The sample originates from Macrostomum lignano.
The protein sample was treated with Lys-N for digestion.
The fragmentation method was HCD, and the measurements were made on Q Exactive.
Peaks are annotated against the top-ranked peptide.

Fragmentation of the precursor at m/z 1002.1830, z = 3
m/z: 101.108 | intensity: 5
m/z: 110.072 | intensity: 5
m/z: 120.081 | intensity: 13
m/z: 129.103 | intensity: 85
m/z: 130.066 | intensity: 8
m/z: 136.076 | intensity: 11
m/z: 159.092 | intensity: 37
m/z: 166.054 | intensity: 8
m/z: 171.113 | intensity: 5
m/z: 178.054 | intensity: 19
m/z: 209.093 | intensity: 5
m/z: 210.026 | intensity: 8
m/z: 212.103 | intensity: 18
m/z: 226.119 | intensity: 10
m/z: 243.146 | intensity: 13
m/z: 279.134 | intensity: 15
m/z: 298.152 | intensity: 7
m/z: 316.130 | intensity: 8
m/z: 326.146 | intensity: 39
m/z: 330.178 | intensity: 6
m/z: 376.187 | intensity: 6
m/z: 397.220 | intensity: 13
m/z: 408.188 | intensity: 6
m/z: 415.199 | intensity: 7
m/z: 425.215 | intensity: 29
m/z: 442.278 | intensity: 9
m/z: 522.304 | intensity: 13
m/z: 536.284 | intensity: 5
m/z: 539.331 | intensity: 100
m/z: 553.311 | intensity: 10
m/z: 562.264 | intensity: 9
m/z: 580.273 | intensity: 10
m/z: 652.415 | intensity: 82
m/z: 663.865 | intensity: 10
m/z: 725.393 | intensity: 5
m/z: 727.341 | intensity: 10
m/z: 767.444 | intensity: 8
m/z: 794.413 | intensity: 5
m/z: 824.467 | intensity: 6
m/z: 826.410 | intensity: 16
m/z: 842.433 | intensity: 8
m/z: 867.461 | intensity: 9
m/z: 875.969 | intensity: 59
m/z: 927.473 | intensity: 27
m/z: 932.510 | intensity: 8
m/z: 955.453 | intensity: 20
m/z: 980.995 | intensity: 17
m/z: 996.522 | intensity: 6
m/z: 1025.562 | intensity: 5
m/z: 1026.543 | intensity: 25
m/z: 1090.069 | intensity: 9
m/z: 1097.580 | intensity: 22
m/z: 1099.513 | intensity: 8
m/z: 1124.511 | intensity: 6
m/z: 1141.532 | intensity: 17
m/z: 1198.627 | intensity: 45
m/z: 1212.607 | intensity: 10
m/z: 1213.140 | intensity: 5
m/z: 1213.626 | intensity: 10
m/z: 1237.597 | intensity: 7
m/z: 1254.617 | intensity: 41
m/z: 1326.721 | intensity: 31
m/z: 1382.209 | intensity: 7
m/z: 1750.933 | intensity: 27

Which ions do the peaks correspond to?
442.278 y4, 539.331 y5, 652.415 y6, 767.444 y7, 927.473 y8, 1026.543 y9, 1097.580 y10, 1198.627 y11, 1326.721 y12, 663.865 y12++, 1750.933 y16, 875.969 y16++, 932.510 y17++, 1090.069 y19++, 1213.140 y21++, 243.146 b2, 330.178 b3, 580.273 b5, 727.341 b6, 826.410 b7, 955.453 b8, 1141.532 b9, 1254.617 b10, 171.113 y2-H2O, 522.304 y5-NH3, 867.461 y16-NH3++, 226.119 b2-NH3, 562.264 b5-H2O, 1124.511 b9-NH3, 1237.597 b10-NH3, 980.995 b17-H2O++, 101.108 a1, 212.103 internal-PN, 316.130 internal-EW, 326.146 internal-PNN, 376.187 internal-FVE, 415.199 internal-VEW, 425.215 internal-PNNV, 553.311 internal-PNNVK, 120.081 F immonium, 136.076 Y immonium, 159.092 W immonium

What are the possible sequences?
1. KNSSYFVEWIPNNVKTAVC[+57.0215]DIPPRGL, 99%

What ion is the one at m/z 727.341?
The identity of the m/z 727.341 peak is b6: the first 6 residues (KNSSYF), charge 1+.

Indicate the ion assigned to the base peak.
m/z 539.331: y5, the last 5 residues (PPRGL), charge 1+.